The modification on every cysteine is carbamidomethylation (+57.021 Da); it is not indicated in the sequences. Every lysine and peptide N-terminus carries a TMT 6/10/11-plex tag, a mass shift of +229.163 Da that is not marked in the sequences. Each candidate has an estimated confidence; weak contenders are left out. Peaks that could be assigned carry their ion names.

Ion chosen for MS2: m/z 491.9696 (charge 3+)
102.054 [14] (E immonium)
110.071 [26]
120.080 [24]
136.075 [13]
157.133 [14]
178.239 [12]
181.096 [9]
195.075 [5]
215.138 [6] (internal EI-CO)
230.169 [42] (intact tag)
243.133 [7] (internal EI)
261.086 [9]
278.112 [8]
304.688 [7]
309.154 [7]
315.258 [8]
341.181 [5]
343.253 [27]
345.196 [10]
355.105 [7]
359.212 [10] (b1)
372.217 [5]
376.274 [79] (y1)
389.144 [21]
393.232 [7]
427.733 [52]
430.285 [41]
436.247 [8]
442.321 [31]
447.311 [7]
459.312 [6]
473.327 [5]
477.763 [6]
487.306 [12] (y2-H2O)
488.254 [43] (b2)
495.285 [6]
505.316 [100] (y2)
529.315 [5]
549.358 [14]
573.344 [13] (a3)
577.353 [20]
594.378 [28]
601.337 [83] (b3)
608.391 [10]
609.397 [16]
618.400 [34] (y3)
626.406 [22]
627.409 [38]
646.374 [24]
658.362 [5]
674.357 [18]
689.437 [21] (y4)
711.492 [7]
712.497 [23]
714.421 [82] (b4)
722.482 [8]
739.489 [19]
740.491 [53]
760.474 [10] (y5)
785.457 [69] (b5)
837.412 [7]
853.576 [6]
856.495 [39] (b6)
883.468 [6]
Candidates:
  Q[Deamidated]EILAALEK [secure, 99%]
Molecular formula: C61[13C]8H118N12[15N]2O20
Mass error: +0.9 ppm
Explained intensity: 48%
Bonds covered: 8 of 8
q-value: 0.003
Neutral mass: 1472.887 Da

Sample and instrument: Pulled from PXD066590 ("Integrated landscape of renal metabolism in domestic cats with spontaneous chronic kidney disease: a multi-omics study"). The sample was prepared from Felis catus. The sample: material: kidney cortex. Protease used: trypsin. Tandem mass spectra were obtained on Orbitrap Fusion Lumos.